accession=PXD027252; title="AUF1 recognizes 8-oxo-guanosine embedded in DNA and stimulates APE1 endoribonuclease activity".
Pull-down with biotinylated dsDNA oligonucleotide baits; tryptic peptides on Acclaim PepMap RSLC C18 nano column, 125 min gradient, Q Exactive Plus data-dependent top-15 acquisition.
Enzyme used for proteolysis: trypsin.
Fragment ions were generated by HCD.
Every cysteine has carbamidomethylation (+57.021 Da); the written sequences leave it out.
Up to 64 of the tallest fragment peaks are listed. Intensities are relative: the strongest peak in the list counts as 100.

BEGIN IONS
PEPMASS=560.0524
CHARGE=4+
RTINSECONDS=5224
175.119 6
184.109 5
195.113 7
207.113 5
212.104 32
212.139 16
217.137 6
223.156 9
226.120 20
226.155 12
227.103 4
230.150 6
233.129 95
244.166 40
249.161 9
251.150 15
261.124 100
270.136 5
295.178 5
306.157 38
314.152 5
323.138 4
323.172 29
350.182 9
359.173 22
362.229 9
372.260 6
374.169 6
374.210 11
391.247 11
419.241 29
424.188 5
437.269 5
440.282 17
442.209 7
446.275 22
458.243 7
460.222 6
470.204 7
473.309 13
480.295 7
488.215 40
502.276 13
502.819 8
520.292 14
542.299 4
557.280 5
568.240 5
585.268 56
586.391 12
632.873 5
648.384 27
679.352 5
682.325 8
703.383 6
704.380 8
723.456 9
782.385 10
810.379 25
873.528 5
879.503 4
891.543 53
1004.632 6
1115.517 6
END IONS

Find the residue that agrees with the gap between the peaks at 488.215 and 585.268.
For a gap of 97.053, the match is proline (P), with residue mass 97.053.

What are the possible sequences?
#1 PNFEPPQYPYIPAHITKPK (firm, 99%)

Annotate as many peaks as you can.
{"184.109": "a2", "212.104": "b2", "226.155": "y2-H2O", "244.166": "y2", "306.157": "int. PAH", "323.172": "int. PPQ", "359.173": "b3", "362.229": "y6 2+", "372.260": "y3", "374.169": "int. FEP", "374.210": "int. PYI", "419.241": "int. IPAH", "424.188": "int. YPY", "437.269": "y8-H2O 2+", "446.275": "y8 2+", "460.222": "a4", "470.204": "b4-H2O", "473.309": "y4", "480.295": "int. HITK", "488.215": "b4", "502.819": "y9 2+", "520.292": "int. PAHIT", "542.299": "int. PYIPA", "568.240": "b5-NH3", "585.268": "b5", "586.391": "y5", "632.873": "y11 2+", "648.384": "int. PAHITK", "682.325": "b6", "723.456": "y6", "782.385": "a7", "810.379": "b7", "873.528": "y8-H2O", "891.543": "y8", "1004.632": "y9"}